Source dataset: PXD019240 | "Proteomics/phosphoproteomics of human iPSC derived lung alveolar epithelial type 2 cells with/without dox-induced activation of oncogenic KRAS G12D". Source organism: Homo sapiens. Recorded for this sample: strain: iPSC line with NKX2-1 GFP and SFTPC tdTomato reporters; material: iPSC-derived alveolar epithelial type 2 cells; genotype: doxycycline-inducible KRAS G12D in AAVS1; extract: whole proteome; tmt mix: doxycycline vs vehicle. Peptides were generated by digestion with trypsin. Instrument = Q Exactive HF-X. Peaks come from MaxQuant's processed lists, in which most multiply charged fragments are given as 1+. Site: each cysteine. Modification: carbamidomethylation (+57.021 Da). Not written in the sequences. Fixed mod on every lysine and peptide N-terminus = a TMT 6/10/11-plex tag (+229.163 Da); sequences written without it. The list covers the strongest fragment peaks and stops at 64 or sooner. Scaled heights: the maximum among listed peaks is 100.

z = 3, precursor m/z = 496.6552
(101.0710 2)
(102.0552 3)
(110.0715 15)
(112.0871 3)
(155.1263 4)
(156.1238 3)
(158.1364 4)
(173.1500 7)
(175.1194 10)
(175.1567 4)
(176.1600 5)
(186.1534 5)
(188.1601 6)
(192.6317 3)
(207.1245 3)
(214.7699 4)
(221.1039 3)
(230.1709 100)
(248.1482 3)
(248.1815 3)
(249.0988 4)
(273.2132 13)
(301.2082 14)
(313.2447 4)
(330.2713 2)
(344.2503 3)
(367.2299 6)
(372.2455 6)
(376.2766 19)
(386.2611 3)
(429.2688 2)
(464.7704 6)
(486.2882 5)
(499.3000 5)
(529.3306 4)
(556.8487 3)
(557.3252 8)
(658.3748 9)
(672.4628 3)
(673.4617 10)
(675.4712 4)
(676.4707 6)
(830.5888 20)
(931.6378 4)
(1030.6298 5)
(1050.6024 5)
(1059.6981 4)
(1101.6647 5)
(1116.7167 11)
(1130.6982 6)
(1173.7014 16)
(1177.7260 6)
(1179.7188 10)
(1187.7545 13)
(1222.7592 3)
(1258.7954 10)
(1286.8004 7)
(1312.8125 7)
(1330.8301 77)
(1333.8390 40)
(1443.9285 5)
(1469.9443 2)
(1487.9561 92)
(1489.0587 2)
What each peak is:
230.1709 tag ion
273.2132 a1
301.2082 b1
344.2503 a2
372.2455 b2
376.2766 y1
429.2688 b3
486.2882 b4
529.3306 a5
556.8487 b8++
557.3252 b5
658.3748 b6
830.5888 y3
931.6378 y4
1059.6981 y6
1116.7167 y7
1187.7545 y8
1487.9561 parent
Peptide call: AAGGATPKK [very strong]
Modifications: only the fixed ones
Bond coverage: 7 of 8
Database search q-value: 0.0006
Residues whose order the peaks leave open: P7-K8